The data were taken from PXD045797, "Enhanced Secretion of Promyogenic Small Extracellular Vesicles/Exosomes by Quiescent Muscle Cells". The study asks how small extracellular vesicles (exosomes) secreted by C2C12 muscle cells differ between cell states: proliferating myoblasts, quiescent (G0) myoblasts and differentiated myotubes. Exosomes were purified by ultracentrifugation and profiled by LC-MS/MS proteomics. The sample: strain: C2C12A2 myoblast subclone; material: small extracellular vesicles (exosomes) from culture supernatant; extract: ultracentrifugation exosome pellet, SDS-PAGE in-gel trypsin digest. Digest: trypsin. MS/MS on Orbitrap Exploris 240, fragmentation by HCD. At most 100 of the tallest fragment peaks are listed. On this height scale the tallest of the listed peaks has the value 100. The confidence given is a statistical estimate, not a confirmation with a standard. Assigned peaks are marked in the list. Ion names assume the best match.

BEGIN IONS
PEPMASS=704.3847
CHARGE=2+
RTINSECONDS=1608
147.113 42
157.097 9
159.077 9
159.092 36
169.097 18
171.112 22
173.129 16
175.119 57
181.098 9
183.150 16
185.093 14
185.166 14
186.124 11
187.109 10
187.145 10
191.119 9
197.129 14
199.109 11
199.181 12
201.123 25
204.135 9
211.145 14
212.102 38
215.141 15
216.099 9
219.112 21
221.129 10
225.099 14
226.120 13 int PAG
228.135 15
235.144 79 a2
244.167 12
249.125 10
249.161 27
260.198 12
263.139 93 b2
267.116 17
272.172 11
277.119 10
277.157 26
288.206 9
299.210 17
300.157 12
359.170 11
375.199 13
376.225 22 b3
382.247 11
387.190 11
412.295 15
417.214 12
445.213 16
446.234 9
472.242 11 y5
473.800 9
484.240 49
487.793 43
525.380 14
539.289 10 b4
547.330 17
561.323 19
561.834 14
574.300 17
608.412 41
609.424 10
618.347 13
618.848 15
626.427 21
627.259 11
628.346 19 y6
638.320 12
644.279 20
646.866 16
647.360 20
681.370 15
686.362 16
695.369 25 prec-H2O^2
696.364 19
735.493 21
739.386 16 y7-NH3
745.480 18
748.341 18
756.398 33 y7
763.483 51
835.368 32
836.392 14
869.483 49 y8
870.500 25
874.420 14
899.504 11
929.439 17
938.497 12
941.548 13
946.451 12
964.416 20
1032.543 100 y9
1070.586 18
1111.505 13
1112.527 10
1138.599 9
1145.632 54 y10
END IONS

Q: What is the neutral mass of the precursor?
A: 1406.755 Da; that is (m/z − 1.00728) times 2.

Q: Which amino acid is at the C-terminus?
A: D, that is, aspartate.

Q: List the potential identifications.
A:
  VYIYLQRPAGID - 99%

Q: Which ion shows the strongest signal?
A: The ion y9 accounts for m/z 1032.543: the last 9 residues (YLQRPAGID), charge 1+.